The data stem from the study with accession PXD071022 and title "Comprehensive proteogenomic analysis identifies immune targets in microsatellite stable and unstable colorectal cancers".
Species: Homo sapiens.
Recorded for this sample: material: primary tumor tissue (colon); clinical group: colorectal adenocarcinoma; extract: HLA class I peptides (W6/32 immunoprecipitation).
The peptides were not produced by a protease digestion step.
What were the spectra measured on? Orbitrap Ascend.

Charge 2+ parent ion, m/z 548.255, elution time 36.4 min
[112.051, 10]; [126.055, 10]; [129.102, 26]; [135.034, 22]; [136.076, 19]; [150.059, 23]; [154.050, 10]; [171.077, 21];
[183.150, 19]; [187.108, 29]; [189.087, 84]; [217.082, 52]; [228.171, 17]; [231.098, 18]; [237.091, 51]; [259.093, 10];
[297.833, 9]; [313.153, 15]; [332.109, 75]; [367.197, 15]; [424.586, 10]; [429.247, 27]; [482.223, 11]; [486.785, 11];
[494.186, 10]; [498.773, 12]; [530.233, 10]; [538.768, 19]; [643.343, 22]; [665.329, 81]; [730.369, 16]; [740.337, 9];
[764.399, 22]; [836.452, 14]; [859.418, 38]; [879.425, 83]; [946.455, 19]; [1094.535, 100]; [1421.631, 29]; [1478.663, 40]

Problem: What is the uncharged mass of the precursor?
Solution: 1094.495 Da [(m/z − 1.00728) × 2].

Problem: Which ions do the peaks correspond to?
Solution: 150.059: y1 | 237.091: y2 | 665.329: y6 | 764.399: y7 | 879.425: y8 | 217.082: b2 | 332.109: b3 | 859.418: b8 | 946.455: b9 | 189.087: a2 | 187.108: int VS | 228.171: int KV | 429.247: int VSNK

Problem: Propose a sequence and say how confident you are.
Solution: SEDVSNKVSM
P(correct): 0.99

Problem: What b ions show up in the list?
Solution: b2, b3, b8 and b9.

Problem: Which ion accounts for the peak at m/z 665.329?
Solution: m/z 665.329 = y6; the last 6 residues (SNKVSM), charge 1+.

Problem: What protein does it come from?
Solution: Syndecan-4 (SDC4, P31431), residues 122 to 131.

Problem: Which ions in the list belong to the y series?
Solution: y1, y2, y6, y7 and y8.